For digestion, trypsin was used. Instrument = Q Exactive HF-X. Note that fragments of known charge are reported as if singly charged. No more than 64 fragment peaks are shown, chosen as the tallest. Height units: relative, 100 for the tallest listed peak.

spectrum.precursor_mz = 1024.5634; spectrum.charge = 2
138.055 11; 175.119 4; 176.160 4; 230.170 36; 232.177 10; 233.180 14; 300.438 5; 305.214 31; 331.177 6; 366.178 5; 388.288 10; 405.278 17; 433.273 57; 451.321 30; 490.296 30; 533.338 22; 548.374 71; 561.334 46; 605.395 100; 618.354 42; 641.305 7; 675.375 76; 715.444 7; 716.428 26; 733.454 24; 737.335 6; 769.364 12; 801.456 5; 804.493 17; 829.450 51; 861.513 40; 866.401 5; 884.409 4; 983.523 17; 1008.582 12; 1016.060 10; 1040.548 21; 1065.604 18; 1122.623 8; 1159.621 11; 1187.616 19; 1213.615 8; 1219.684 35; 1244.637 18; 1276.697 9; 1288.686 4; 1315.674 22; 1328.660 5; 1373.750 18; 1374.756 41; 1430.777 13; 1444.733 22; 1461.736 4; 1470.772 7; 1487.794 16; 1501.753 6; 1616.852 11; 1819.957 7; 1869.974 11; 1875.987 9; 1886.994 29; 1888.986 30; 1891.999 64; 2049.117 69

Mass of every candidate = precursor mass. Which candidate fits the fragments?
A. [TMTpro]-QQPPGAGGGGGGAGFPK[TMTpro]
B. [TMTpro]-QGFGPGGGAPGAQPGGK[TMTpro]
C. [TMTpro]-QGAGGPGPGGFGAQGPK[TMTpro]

Candidate C, [TMTpro]-QGAGGPGPGGFGAQGPK[TMTpro].

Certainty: 99%
Ions assigned: tag ion at 305.214, PGPGG internal at 366.178, a1 at 405.278, b1 at 433.273, y1 at 451.321, b2 at 490.296, a3 at 533.338, y2 at 548.374, b3 at 561.334, y3 at 605.395, b4 at 618.354, b5 at 675.375, y4-H2O at 715.444, y4-NH3 at 716.428, y4 at 733.454, a7 at 801.456, y5 at 804.493, b7 at 829.450, y6 at 861.513, b9 at 983.523, y7 at 1008.582, precursor-NH3++ at 1016.060, b10 at 1040.548, y8 at 1065.604, y9 at 1122.623, a11 at 1159.621, b11 at 1187.616, y10 at 1219.684, b12 at 1244.637, y11 at 1276.697, b13 at 1315.674, y12 at 1373.750, y13 at 1430.777, y14-NH3 at 1470.772, y14 at 1487.794